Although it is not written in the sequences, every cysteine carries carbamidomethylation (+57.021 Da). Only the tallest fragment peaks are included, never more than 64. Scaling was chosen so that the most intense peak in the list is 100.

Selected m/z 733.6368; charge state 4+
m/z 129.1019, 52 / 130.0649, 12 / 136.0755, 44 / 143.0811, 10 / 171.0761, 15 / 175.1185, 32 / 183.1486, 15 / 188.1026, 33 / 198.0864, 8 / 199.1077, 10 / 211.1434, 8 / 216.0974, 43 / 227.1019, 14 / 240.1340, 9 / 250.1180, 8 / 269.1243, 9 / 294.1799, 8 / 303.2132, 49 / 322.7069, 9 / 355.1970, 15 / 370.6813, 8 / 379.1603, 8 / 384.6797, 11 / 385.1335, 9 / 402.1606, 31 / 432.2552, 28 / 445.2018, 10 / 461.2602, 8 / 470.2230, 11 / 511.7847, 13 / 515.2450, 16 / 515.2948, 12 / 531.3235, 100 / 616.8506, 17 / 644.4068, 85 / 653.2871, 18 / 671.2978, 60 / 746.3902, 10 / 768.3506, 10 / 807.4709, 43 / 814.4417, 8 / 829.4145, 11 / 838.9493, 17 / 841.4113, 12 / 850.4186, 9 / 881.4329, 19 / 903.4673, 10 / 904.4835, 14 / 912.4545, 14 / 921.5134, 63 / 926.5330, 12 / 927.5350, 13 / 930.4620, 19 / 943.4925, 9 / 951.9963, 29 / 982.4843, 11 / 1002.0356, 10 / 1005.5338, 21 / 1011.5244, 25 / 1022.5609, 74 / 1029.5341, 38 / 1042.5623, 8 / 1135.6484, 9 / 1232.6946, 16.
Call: NTADLKWTVPEKDGGSPITNYIVEKR
Confidence: 99%
Molecular formula: C130H207N35O42 | Theoretical neutral mass: 2930.5138 Da | Matched intensity: 77% | Bond coverage: 18 of 25 | Source protein: Titin (TTN, Q8WZ42)
Peak assignments: 136.0755 Imm-Y | 175.1185 y1 | 183.1486 int. PI-CO | 188.1026 a2 | 198.0864 b2-H2O | 199.1077 int. PE-CO | 211.1434 int. PI | 216.0974 b2 | 227.1019 int. PE | 269.1243 b3-H2O | 303.2132 y2 | 322.7069 y5(2+) | 355.1970 int. PEK | 379.1603 int. TNY | 385.1335 b4-NH3 | 402.1606 b4 | 432.2552 y3 | 461.2602 y7(2+) | 470.2230 int. PEKD | 511.7847 y8(2+) | 515.2450 b5 | 515.2948 int. KWTV | 531.3235 y4 | 616.8506 y10(2+) | 644.4068 y5 | 807.4709 y6 | 829.4145 b7 | 838.9493 y15(2+) | 841.4113 b16-H2O(2+) | 850.4186 b16(2+) | 903.4673 y16(2+) | 904.4835 y7-NH3 | 912.4545 b8-H2O | 921.5134 y7 | 930.4620 b8 | 943.4925 y17-NH3(2+) | 951.9963 y17(2+) | 1005.5338 y8-NH3 | 1011.5244 b9-H2O | 1022.5609 y8 | 1029.5341 b9 | 1135.6484 y9 | 1232.6946 y10

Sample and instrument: Sample species: Homo sapiens. Sample conditions: clinical group: histologically normal; time: fetal; material: heart; extract: basic reversed-phase peptide fractionation; method: basic reversed-phase fractionation, LTQ Orbitrap Elite; fraction: 08. Protease for the digest: trypsin. Fragmentation | HCD.